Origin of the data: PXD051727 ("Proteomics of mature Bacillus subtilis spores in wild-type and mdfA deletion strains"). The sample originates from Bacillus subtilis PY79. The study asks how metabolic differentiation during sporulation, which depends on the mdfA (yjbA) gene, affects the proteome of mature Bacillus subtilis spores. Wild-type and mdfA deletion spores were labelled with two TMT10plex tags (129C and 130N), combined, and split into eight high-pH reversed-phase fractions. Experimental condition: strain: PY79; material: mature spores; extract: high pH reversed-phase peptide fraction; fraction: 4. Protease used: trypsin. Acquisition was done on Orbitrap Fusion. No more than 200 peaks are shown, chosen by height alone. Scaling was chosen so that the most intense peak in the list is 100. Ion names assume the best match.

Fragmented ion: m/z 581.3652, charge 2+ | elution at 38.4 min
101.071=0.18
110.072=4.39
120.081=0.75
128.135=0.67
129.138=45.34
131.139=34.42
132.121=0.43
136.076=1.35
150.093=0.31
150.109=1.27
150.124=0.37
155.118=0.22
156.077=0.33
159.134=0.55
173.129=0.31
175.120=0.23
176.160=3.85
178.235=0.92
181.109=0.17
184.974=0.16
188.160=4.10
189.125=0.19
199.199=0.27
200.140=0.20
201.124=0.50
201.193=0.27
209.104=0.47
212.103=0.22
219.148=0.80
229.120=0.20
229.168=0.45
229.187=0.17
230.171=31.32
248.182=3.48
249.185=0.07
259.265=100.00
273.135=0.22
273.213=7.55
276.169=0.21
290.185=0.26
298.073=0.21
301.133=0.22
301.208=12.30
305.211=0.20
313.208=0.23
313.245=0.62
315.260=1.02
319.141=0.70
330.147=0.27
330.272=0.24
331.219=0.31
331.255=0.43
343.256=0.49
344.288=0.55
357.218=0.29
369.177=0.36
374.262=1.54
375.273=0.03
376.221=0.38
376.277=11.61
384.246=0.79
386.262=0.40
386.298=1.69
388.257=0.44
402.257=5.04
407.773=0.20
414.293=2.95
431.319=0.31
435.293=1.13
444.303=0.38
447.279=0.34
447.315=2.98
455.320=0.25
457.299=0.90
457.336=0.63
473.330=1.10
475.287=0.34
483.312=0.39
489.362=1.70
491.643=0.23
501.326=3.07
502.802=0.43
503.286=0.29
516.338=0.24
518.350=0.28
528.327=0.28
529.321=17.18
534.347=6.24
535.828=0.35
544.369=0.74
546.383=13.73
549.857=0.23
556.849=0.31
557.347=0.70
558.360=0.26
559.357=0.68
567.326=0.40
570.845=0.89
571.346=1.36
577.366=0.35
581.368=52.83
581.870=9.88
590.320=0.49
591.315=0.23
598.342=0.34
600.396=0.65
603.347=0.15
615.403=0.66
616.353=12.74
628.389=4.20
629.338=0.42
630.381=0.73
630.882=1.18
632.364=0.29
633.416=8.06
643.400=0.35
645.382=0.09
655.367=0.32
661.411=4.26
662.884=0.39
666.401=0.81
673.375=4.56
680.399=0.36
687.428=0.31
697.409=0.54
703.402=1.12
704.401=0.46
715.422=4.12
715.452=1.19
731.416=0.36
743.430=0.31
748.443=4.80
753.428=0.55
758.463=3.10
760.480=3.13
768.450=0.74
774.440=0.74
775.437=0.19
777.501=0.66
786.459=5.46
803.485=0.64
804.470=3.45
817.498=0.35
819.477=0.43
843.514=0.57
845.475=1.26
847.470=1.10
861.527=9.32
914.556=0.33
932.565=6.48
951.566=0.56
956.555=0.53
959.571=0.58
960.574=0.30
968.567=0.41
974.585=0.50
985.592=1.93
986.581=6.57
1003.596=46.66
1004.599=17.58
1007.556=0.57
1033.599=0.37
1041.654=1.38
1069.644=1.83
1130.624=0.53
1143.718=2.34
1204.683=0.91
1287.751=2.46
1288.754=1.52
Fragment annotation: y1 +K[TMT6plex] (376.277), y2 +L (489.362), y3 +G (546.383), y4 +D (661.411), y5 +V (760.480), y6 +T (861.527), b1 +[TMT6plex]-A (301.208), b2 +T (402.257), b3 +V (501.326), b4 +D (616.353), b5 +G (673.375), b6 +L (786.459), y4-H2O (643.400), y6-H2O (843.514), b2-H2O (384.246), b3-H2O (483.312), b4-H2O (598.342), b5-H2O (655.367), b6-H2O (768.450), a1 (273.213), a2 (374.262), a3 (473.330), a5 (645.382), a6 (758.463), precursor^2 (581.368), tag ion (230.171), reporter ion (128.135), reporter ion (129.138), reporter ion (131.139), precursor^2+i (581.870)
First choice: [TMT6plex]-ATVDGLK[TMT6plex] [0.99]
Formula: C46[13C]8H94N10[15N]2O15; Monoisotopic mass: 1160.7171 Da; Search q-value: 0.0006; Protein: D-alanyl-D-alanine carboxypeptidase DacA (dacA, P08750); Position in protein: 252-258; Species: Bacillus subtilis; Residues whose order the peaks leave open: none